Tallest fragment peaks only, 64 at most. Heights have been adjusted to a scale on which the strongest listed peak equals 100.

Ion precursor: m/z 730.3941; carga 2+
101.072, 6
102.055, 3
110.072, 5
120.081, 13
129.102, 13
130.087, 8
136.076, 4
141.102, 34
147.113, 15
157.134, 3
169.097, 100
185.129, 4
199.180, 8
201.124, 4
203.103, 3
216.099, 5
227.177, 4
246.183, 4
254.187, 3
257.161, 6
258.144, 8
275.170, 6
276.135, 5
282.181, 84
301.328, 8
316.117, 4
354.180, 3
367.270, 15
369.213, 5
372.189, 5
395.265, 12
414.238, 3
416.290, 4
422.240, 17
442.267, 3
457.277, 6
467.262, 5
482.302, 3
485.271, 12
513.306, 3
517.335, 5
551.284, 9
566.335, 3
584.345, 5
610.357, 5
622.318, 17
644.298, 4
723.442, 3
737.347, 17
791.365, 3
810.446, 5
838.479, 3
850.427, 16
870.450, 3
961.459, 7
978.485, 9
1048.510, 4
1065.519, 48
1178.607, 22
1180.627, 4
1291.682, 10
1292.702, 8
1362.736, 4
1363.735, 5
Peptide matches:
1. PALLSQIDAEFQK, 0.99
Mods: none | Theoretical neutral mass: 1458.7718 Da | Precursor mass error: +1.2 ppm | Explained intensity: 84% | Protein: Cytoskeleton-associated protein 5 (Ckap5, A2AGT5) | Protein positions: 799-811 | Protein's organism: Mus musculus | Observed mass: 1458.774 Da | Stretches of unproven order: none
Fragment matches: 101.072 imm(Q), 102.055 imm(E), 120.081 imm(F), 129.102 y1-H2O, 130.087 y1-NH3, 141.102 a2, 147.113 y1, 157.134 internal AL-CO, 169.097 b2, 185.129 internal AL, 199.180 internal LL-CO, 201.124 internal LS, 216.099 internal SQ, 227.177 internal LL, 254.187 a3, 257.161 y2-H2O, 258.144 y2-NH3, 275.170 y2, 276.135 internal FQ, 282.181 b3, 316.117 internal DAE, 367.270 a4, 395.265 b4, 422.240 y3, 442.267 internal LLSQ, 482.302 b5, 551.284 y4, 610.357 b6, 622.318 y5, 723.442 b7, 737.347 y6, 838.479 b8, 850.427 y7, 961.459 y8-NH3, 978.485 y8, 1048.510 y9-NH3, 1065.519 y9, 1178.607 y10, 1291.682 y11, 1362.736 y12, 1363.735 y12 iso1

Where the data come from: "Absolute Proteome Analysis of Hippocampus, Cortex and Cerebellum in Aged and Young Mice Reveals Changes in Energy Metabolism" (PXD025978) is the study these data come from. Taxon: Mus musculus. Label-free total protein approach proteomics comparing young (1 month) and aged (22 month) mouse brains. Hippocampus, frontal cortex and cerebellum from five animals per age group were analysed to assess age-related changes in energy metabolism and neurotransmission proteins. Recorded for this sample: strain: C57BL/10J; extract: SDS lysate, MED FASP LysC and trypsin digest. Digestion was done with trypsin. How were the spectra acquired? On Q Exactive HF, using HCD.